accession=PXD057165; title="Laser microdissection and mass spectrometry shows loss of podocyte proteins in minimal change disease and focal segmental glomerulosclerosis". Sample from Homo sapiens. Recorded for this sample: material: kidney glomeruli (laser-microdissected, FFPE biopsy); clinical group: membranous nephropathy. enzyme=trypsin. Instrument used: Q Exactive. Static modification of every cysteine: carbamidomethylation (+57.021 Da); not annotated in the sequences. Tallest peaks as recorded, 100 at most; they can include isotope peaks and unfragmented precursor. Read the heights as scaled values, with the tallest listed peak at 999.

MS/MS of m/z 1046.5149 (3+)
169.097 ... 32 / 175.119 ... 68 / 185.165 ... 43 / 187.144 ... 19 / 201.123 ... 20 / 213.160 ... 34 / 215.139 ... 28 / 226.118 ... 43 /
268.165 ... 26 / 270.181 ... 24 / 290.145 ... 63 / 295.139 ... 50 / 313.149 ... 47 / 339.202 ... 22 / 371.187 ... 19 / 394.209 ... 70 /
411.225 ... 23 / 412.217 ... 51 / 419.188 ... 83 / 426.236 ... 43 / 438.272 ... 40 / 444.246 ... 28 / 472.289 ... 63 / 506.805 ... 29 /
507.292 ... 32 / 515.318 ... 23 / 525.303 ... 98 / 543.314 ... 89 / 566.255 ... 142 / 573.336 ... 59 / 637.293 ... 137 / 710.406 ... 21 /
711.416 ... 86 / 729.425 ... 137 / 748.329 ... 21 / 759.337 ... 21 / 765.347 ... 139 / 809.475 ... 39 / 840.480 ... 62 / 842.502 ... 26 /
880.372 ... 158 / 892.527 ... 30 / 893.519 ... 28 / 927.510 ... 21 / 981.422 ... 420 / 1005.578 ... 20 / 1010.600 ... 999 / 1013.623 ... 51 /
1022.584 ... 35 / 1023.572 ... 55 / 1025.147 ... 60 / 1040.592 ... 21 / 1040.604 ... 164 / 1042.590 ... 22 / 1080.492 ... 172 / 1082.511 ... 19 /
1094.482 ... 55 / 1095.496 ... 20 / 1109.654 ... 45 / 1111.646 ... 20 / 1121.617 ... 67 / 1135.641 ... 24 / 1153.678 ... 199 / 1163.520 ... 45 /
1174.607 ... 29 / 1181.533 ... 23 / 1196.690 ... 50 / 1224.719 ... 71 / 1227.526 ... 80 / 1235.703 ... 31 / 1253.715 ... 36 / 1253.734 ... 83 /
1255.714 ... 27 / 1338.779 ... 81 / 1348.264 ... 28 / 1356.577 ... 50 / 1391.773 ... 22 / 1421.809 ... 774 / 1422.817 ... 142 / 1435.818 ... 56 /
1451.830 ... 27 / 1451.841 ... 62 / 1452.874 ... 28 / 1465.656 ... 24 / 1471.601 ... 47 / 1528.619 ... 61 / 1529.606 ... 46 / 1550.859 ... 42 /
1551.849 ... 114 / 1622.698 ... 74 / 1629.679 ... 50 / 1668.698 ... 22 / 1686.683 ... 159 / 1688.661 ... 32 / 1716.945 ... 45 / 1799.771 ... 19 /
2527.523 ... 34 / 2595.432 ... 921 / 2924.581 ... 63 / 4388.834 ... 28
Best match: VKLQELESLIANLGTGDEM[Oxidation]VTDQAFEDR, 0.98
Modifications: oxidation on M19 | Mass error: -0.2 ppm | Protein match: Laminin subunit gamma-1 (LAMC1, P11047) | Protein positions: 1047-1074 | Neutral mass: 3136.523 Da | Stretches of unproven order: V1-E7
Marked peaks: y1 (175.119), y2 (290.145), y3 (419.188), y4 (566.255), y5 (637.293), y6-NH3 (748.329), y6 (765.347), b7 (840.480), y7 (880.372), b8 (927.510), y8 (981.422), b9-H2O (1022.584), b9-NH3 (1023.572), b9 (1040.604), y9 (1080.492), b10 (1153.678), b11 (1224.719), y10 (1227.526), y11 (1356.577), b13 (1451.841), y12 (1471.601), y13 (1528.619), y15-CH4SO (1622.698), y14 (1629.679), y15 (1686.683), y16 (1799.771)